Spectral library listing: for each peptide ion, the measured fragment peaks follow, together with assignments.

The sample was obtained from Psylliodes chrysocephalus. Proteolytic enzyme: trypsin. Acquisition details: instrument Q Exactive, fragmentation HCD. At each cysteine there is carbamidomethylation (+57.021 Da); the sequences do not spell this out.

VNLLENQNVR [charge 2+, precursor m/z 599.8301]
84.081 5
86.097 23 imm(L/I)
88.040 2
102.055 2 imm(E)
110.072 14
120.081 7
129.103 10
132.077 2
136.076 9
143.118 4
147.112 9
158.093 2 y1-NH3
169.097 7
169.133 2
175.119 19 y1
183.112 2
186.124 7 a2
197.092 12 b2-NH3
197.128 4
199.181 10 internal-LL-CO
200.140 13 internal-NL-CO
201.123 8
213.160 5
214.119 100 b2
214.154 2
226.119 3
227.175 6 internal-LL
228.135 8 internal-NL
229.118 3
243.134 4 internal-LE
274.188 2 y2
275.125 12
282.182 10
288.202 6
296.198 2
306.119 5
312.228 2
314.136 2
327.203 36 b3
338.185 2
341.219 8 internal-NLL
354.177 5
388.232 8 y3
395.265 12
486.250 2
516.288 5 y4
531.259 4
581.295 3
591.296 2
630.332 28 y5
741.360 6 y6-H2O
742.351 7 y6-NH3
759.375 70 y6
759.536 2
855.435 2 y7-NH3
872.458 53 y7
923.461 2
924.461 3
952.457 2
968.487 6
969.496 8
985.541 28 y8
1099.568 4
1110.545 3
Conf.: 99%

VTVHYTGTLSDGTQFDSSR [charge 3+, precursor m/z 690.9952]
173.128 8 a2
175.119 14 y1
185.165 5
201.123 12 b2
203.066 8 internal-SD
233.166 6
244.166 8
256.092 6
262.151 7 y2
315.131 5
325.116 5
343.125 6
349.183 41 y3
361.171 12 y6-H2O 2+
395.695 16
407.713 5
409.255 5 a4
421.214 8 b8-H2O 2+
437.252 22 b4
440.202 11 y8-H2O 2+
463.760 6
464.208 44 y4
472.765 5
530.282 9 b10 2+
541.233 5 y10-H2O 2+
600.316 18 b5
611.279 100 y5
618.295 6
657.825 5 b13-H2O 2+
666.335 6
673.331 6
679.325 5
701.362 10 b6
721.325 7 y6-H2O
722.311 18 y6-NH3
723.331 5
739.337 52 y6
742.356 7
758.380 8 b7
760.366 5
790.383 8
794.405 7
815.412 6
840.388 15 y7
841.417 48 b8-H2O
859.431 43 b8
873.438 5
879.388 8 y8-H2O
897.405 35 y8
954.504 16 b9-H2O
972.515 11 b9
994.419 9 y9-H2O
995.437 7
1012.433 24 y9
1019.566 15
1041.541 6 b10-H2O
1059.548 7 b10
1081.451 17 y10-H2O
1099.465 30 y10
1147.645 5
1174.572 7 b11
1175.592 5
1231.604 6 b12
1314.633 5 b13-H2O
Conf.: 99%

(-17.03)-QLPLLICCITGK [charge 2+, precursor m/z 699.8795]
101.071 14 imm(Q)
102.055 7
104.053 11
120.081 14
129.102 15 y1-H2O
130.086 9 y1-NH3
136.076 18
147.113 21 y1
167.083 8
173.128 13
183.149 51 internal-LP-CO
185.128 11
185.165 8
186.124 13 y2-H2O
187.071 9
197.128 9 a2
199.180 10
201.123 14
204.135 16 y2
211.144 45 internal-LP
214.119 9
215.139 10 internal-IT
230.113 9
243.133 7
260.196 8
289.154 9
297.157 8
298.138 10
301.187 7
302.097 8
305.122 11
305.181 34 y3
321.068 8 internal-CC
322.176 90 b3
324.228 27 internal-LPL
343.146 8
371.139 25
373.192 7
396.224 8
407.268 39 a4
418.266 9 y4
434.152 13 internal-ICC
435.260 85 b4
548.343 30 b5
578.294 14 y5
587.820 48 y10 2+
599.284 10
636.332 9
637.327 7
638.332 8
649.351 8
703.381 24
738.326 100 y6
802.441 10
849.466 8
851.410 84 y7
879.466 10
897.444 11
927.491 8
964.495 52 y8
988.509 9
1000.559 8
1077.578 18 y9
1109.589 9
Conf.: 99%

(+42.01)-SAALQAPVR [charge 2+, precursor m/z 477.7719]
70.066 15 imm(P)
72.081 16 imm(V)
74.061 7
84.081 5
86.097 100 imm(L/I)
101.071 6 imm(Q)
102.055 9 a1
104.053 5
110.071 7
115.087 5 internal-AA-CO
120.081 19
129.066 7
129.102 11
130.086 5
136.075 13
143.081 6 internal-AA
147.112 13
157.133 10 internal-AL-CO
175.119 22 y1
181.097 7
183.076 82 b2-H2O
185.128 7 internal-AL
187.087 7
187.144 5
199.180 20
201.087 53 b2
209.092 12
215.138 10
216.097 13
226.081 6
227.174 12
242.150 10 internal-LQ
244.092 22
244.128 14 a3
251.150 6
260.139 17
263.141 12
272.124 98 b3
276.666 5
294.181 14
306.171 5
342.213 5 y6 2+
354.213 10 y3-NH3
371.239 28 y3
372.229 5
385.206 11 b4
390.233 32
407.265 13
435.266 16
442.277 60 y4
500.298 5
503.318 25
552.321 5
553.308 10 y5-NH3
570.335 75 y5
605.389 8
606.309 7
610.332 6
611.337 19
616.404 13
683.419 38 y6
727.427 6
729.482 6
754.460 12 y7
Conf.: 99%